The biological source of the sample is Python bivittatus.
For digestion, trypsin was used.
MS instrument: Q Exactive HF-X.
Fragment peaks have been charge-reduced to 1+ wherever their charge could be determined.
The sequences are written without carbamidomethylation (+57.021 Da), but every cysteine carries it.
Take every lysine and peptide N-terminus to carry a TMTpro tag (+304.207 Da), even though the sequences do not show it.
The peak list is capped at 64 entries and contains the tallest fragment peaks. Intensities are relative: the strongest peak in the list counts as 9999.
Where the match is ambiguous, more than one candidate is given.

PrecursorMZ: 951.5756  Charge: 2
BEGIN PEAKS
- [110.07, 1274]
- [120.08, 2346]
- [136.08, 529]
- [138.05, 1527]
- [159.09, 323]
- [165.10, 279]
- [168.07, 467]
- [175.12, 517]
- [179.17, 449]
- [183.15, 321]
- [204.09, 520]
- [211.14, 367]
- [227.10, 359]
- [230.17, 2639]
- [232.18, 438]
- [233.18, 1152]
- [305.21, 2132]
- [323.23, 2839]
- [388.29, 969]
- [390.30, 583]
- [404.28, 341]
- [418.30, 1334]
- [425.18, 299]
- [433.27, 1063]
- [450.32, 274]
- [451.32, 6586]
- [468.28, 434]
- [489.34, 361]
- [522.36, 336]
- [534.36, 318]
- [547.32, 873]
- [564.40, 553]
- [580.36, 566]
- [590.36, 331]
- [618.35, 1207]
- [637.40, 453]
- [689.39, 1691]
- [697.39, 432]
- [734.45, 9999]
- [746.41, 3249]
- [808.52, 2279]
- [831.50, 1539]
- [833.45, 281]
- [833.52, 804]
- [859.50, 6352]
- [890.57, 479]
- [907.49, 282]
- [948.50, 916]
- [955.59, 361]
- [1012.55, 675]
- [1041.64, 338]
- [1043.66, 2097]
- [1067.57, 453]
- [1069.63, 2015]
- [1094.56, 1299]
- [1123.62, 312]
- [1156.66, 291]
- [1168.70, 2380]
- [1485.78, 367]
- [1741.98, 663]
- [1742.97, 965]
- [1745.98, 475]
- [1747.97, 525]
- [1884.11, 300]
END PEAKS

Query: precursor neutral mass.
Using (m/z − 1.00728) × 2, the mass is 1901.137 Da.

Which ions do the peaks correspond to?
451.32 is y1, 637.40 is y2, 734.45 is y3, 833.52 is y4, 1043.66 is y6, 433.27 is b1, 547.32 is b2, 618.35 is b3, 689.39 is b4, 746.41 is b5, 859.50 is b6, 1069.63 is b8, 1168.70 is b9, 590.36 is a3, 831.50 is a6, 1041.64 is a8, 183.15 is int(LP-CO), 211.14 is int(LP), 159.09 is Imm-W, 305.21 is tag ion

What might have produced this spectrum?
QNAAGLPLVPWK
Confidence: 0.99
Could also be: none found

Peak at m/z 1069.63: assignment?
m/z 1069.63 = b8; the first 8 residues (QNAAGLPL), charge 1+.

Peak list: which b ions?
b1, b2, b3, b4, b5, b6, b8 and b9.

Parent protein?
LOW QUALITY PROTEIN: relA-associated inhibitor (PPP1R13L, A0A9F2QYS6), residues 136 to 147.

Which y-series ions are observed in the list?
y1, y2, y3, y4 and y6.